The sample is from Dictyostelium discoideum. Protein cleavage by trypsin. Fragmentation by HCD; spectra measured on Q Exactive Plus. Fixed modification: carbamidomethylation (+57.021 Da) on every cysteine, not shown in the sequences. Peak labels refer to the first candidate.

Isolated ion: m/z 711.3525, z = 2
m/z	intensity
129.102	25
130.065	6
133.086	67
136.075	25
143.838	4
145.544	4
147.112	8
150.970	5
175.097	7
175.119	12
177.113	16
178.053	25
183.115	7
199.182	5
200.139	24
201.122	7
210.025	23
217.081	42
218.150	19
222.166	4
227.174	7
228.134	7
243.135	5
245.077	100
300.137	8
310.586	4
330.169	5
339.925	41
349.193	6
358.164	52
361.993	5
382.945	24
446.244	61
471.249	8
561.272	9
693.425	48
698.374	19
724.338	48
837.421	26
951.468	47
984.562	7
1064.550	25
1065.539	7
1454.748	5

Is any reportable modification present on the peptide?
No modification to report.

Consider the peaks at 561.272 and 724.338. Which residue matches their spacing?
Difference 163.066, in line with tyrosine (Y) (residue mass 163.063).

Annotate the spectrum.
| m/z | ion |
|---|---|
| 147.112 | y1 +K |
| 218.150 | y2 +A |
| 349.193 | y3 +M |
| 446.244 | y4 +P |
| 561.272 | y5 +D |
| 724.338 | y6 +Y |
| 837.421 | y7 +L |
| 951.468 | y8 +N |
| 1064.550 | y9 +L |
| 245.077 | b2 +DE |
| 358.164 | b3 +L |
| 471.249 | b4 +L |
| 698.374 | b6 +NL |
| 129.102 | y1-H2O |
| 200.139 | y2-H2O |
| 201.122 | y2-NH3 |
| 217.081 | a2 |
| 330.169 | a3 |
| 199.182 | internal LL-CO |
| 227.174 | internal LL |
| 228.134 | internal LN |
| 243.135 | internal EL |
| 300.137 | internal PMA |
| 136.075 | Imm-Y |

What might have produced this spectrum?
DELLNLYDPMAK
How sure: confident, 99%